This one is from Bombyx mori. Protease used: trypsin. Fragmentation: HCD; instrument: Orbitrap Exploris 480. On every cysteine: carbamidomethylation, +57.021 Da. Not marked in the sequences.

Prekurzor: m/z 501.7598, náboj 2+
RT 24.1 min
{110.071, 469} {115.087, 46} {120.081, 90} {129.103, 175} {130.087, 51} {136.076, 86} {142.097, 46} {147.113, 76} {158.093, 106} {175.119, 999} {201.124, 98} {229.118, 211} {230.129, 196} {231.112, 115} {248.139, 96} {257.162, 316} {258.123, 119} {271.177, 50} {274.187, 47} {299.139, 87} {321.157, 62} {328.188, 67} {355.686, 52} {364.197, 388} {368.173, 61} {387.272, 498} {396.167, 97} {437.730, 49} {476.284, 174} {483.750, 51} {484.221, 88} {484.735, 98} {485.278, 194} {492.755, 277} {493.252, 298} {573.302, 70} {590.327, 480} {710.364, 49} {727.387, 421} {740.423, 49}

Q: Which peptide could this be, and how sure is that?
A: QFHNSTIR
Confidence: 0.99

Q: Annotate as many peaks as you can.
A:
- 110.07: immonium H
- 120.08: immonium F
- 158.09: y1-NH3
- 175.12: y1
- 230.13: y4-NH3^2
- 248.14: a2
- 258.12: b2-H2O
- 271.18: y2-NH3
- 355.69: y6-NH3^2
- 364.20: y6^2
- 396.17: b3-NH3
- 437.73: y7^2
- 476.28: y4
- 492.76: p-H2O^2
- 493.25: p-NH3^2
- 573.30: y5-NH3
- 590.33: y5
- 710.36: y6-NH3
- 727.39: y6

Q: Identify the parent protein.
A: 60S ribosomal protein L18a (RpL18A, Q5UAS0), residues 144 to 151 (shared; other genes: 1).

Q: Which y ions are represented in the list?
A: y1, y4, y5, y6 and y7.

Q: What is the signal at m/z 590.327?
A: The ion at m/z 590.327 is y5, corresponding to the last 5 residues (NSTIR), charge 1+.

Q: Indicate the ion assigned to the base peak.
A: mz=175.119; ion=y1; description=the last residue (R), charge 1+